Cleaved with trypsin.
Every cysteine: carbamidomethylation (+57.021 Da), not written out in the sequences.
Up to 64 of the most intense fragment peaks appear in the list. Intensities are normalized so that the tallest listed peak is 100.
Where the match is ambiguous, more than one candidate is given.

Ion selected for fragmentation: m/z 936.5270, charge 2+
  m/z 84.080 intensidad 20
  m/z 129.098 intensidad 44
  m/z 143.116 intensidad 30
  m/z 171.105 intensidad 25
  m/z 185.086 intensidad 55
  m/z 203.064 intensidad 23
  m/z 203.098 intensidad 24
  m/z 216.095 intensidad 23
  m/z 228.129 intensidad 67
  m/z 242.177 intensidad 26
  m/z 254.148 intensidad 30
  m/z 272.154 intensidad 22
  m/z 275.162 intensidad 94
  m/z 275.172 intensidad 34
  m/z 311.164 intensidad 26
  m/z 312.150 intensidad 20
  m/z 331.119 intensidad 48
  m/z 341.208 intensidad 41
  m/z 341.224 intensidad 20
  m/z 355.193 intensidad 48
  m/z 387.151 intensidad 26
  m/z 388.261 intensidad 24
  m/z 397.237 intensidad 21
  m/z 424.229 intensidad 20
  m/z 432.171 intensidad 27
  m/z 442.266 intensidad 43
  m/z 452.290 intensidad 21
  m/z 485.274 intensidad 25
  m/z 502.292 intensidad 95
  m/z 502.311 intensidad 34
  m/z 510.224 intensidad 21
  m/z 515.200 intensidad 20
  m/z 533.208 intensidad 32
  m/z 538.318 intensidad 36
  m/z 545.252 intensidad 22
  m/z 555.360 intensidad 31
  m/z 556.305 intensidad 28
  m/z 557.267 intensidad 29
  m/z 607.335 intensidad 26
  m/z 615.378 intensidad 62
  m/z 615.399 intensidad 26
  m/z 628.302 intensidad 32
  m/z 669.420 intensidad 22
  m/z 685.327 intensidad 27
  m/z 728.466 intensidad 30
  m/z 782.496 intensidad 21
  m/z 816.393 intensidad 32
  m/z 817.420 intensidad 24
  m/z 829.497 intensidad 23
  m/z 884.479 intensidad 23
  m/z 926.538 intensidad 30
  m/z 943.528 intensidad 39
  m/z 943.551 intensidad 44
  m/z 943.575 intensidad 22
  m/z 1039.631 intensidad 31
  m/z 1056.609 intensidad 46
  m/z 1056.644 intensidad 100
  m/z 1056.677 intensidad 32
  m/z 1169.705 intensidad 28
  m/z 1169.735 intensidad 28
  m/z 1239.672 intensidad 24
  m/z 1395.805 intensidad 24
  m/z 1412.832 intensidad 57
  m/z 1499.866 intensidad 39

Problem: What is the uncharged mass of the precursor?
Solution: 1871.039 Da, from (m/z − 1.00728) × 2.

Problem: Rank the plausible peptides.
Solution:
* AVTTSDQILNTLLNLKQ [0.99]

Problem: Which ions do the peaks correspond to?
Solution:
- 84.080: imm K-NH3
- 143.116: a2
- 203.064: internal-SD
- 216.095: internal-NT
- 254.148: b3-H2O
- 272.154: b3
- 275.172: y2
- 331.119: internal-SDQ
- 341.224: internal-ILN
- 355.193: b4-H2O
- 388.261: y3
- 432.171: internal-TSDQ
- 442.266: internal-ILNT
- 485.274: y4-NH3
- 502.292: y4
- 557.267: b6-H2O
- 615.378: y5
- 685.327: b7-H2O
- 728.466: y6
- 816.393: b8
- 829.497: y7
- 926.538: y8-NH3
- 943.551: y8
- 1039.631: y9-NH3
- 1056.644: y9
- 1169.735: y10
- 1239.672: b12-H2O
- 1395.805: y12-NH3
- 1412.832: y12
- 1499.866: y13

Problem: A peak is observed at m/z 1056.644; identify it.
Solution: mz=1056.644; ion=y9; description=the last 9 residues (LNTLLNLKQ), charge 1+

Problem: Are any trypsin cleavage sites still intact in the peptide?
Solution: 1 missed: after K16.